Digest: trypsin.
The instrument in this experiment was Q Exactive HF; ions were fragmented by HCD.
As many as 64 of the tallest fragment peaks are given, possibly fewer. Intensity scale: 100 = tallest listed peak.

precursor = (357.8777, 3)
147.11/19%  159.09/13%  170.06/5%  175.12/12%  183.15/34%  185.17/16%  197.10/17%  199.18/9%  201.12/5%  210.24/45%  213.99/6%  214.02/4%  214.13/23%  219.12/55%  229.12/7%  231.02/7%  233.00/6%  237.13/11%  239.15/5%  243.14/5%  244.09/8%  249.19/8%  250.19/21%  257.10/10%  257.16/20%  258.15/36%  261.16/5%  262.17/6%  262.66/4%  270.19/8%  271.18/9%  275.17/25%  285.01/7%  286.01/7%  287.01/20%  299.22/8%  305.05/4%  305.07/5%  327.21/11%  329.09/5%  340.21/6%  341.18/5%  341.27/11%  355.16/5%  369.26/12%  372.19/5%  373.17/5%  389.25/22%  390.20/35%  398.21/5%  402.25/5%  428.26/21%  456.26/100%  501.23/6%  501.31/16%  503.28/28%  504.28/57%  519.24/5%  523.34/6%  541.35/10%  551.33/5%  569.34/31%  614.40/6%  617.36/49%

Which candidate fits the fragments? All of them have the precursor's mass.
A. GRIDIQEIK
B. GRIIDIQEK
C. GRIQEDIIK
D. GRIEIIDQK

(D)
Series b and y, matched ions: 3 for A, 3 for B, 3 for C and 8 for D.

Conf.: 0.99
Assignments:
m/z 147.11: y1
m/z 197.10: b2-NH3
m/z 214.13: b2
m/z 257.16: y2-H2O
m/z 258.15: y2-NH3
m/z 275.17: y2
m/z 299.22: a3
m/z 327.21: b3
m/z 372.19: y3-H2O
m/z 373.17: y3-NH3
m/z 390.20: y3
m/z 428.26: a4
m/z 456.26: b4
m/z 503.28: y4
m/z 541.35: a5
m/z 551.33: b5-H2O
m/z 569.34: b5